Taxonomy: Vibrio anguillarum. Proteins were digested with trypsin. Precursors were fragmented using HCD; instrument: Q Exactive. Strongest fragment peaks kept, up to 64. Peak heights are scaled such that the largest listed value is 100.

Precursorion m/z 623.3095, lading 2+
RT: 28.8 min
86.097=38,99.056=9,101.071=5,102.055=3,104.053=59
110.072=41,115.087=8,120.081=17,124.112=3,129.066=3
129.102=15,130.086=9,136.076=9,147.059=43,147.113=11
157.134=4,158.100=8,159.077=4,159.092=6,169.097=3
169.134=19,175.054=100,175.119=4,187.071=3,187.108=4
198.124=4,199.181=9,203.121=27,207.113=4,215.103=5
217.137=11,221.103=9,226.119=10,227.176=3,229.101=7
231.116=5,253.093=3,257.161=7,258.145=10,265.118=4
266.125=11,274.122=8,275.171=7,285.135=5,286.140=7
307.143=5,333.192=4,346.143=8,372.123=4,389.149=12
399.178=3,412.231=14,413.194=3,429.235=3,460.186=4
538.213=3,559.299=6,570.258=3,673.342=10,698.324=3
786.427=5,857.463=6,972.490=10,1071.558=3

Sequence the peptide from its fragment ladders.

Converting the precursor at m/z 623.3095 (2+) to neutral mass gives 1244.604 Da.

Series: y; read from: C-terminus; start: water plus a proton (19.018):
y1 147.113: +128.095 = K
y2 275.171: +128.058 = Q
y3 412.231: +137.060 = H
y4 559.299: +147.068 = F
y5 673.342: +114.043 = N
y6 786.427: +113.085 = L/I
y7 857.463: +71.036 = A
y8 972.490: +115.027 = D
y9 1071.558: +99.068 = V
From the final y ion to the whole peptide (MH+): 174.05 = possibly S + S

We read the b series from the N-terminus, starting from a proton (1.007):
b 175.054: +174.047 = possibly S + S
b 274.122: +99.068 = V
b 389.149: +115.027 = D
b 460.186: +71.037 = A

Putting the steps together: [174.047 Da]VDALNFHQK. This is not a full sequence. L stands for leucine or isoleucine, which have the same mass.

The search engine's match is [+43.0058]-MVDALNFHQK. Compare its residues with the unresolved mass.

Gap 174.047 -> [+43.0058]-M (174.046)
Calculated mass 1244.597 Da; observed 1244.604 Da.

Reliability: strong
Explained peaks: 175.054 = b1, 104.053 = Imm-M, 147.059 = a1, 110.072 = Imm-H, 86.097 = Imm-L/I, 120.081 = Imm-F, 129.102 = y1-H2O, 412.231 = y3, 389.149 = b3, 147.113 = y1, 266.125 = HQ internal, 673.342 = y5, 258.145 = y2-NH3, 972.490 = y8, 130.086 = y1-NH3, 274.122 = b2, 257.161 = y2-H2O, 286.140 = VDA internal, 275.171 = y2, 857.463 = y7, 559.299 = y4, 215.103 = VD internal, 786.427 = y6, 101.071 = Imm-Q, 285.135 = FH internal, 460.186 = b4, 159.077 = DA-CO internal, 187.108 = VD-CO internal, 187.071 = DA internal, 429.235 = y7^2+, 399.178 = NFH internal, 413.194 = FHQ internal, 1071.558 = y9